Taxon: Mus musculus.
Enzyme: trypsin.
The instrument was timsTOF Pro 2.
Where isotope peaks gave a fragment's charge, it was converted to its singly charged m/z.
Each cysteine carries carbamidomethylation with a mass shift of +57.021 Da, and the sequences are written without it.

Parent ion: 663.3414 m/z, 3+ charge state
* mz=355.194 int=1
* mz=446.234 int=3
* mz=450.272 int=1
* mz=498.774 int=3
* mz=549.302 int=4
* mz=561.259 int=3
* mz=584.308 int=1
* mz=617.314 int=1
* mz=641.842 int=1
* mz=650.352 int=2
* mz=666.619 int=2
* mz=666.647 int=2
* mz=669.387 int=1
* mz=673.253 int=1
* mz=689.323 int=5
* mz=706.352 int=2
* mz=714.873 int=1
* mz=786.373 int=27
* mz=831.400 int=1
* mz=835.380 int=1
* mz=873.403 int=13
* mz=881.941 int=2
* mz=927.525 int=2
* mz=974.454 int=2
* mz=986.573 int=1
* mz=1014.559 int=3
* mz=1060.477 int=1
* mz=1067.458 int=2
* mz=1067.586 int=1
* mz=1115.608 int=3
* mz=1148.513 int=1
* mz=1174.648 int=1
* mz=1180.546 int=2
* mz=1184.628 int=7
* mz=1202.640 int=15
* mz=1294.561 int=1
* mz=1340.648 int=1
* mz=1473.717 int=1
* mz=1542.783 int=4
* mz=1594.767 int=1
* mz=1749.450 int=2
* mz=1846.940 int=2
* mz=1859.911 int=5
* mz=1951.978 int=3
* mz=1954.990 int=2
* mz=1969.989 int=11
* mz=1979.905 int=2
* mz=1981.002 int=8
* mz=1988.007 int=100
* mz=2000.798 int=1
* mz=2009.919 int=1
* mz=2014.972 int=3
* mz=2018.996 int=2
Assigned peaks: 446.234 [y4] | 561.259 [y5 +D] | 689.323 [y6 +Q] | 786.373 [y7 +P] | 873.403 [y8 +S] | 974.454 [y9 +T] | 1148.513 [y11 +SS] | 881.941 [y16++] | 1859.911 [y17 +P] | 355.194 [b3 +KPE] | 927.525 [b8] | 1014.559 [b9 +S] | 1115.608 [b10 +T] | 1202.640 [b11 +S] | 650.352 [b12++ +P] | 1542.783 [b14 +QD] | 498.774 [b9-H2O++] | 549.302 [b10-H2O++] | 1184.628 [b11-H2O] | 641.842 [b12-NH3++] | 1174.648 [a11] | 1988.007 [precursor]
Assignment: KPEKPLFSSTSPQDSSPR
P(correct): 0.99
Modified residues: none; Theoretical neutral mass: 1987.0011 Da; Mass error: +0.7 ppm; Backbone bonds with an ion: 11 of 17; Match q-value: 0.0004; Precursor neutral mass: 1987.002 Da; Order not shown by the fragments: K4-F7, S15-R18